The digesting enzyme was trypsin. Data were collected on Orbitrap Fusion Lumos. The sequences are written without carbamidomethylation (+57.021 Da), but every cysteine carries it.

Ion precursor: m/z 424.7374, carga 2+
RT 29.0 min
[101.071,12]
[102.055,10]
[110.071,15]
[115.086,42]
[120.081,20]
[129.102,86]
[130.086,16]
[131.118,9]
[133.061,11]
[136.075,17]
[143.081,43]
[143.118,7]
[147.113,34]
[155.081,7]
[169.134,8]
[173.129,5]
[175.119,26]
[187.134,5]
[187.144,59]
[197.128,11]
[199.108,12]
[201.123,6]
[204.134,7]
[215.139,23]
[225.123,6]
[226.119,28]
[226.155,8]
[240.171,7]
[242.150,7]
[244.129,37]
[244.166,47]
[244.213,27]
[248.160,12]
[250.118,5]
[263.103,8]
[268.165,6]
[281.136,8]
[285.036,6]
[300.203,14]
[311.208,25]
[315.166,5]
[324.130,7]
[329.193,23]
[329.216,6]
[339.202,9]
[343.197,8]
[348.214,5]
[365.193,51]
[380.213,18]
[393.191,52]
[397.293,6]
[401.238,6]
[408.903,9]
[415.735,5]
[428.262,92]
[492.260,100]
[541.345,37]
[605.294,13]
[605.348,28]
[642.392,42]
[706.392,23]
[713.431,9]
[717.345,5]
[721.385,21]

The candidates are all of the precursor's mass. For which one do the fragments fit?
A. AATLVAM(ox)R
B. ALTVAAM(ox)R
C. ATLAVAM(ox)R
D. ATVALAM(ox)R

A. Totals of matched b and y ions: 7 for A, 2 for B, 3 for C and 3 for D.

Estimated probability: 0.99
Peak annotations: a(2) (115.09); b(2) (143.08); y(1) (175.12); b(3)-H2O (226.12); b(3) (244.13); y(3)-CH4SO (329.19); b(4)-H2O (339.20); y(7)-H2O++ (380.21); y(3) (393.19); prec-H2O++ (415.74); y(4)-CH4SO (428.26); y(4) (492.26); y(5)-CH4SO (541.35); y(5) (605.35); y(6)-CH4SO (642.39); y(6) (706.39); y(7)-CH4SO (713.43)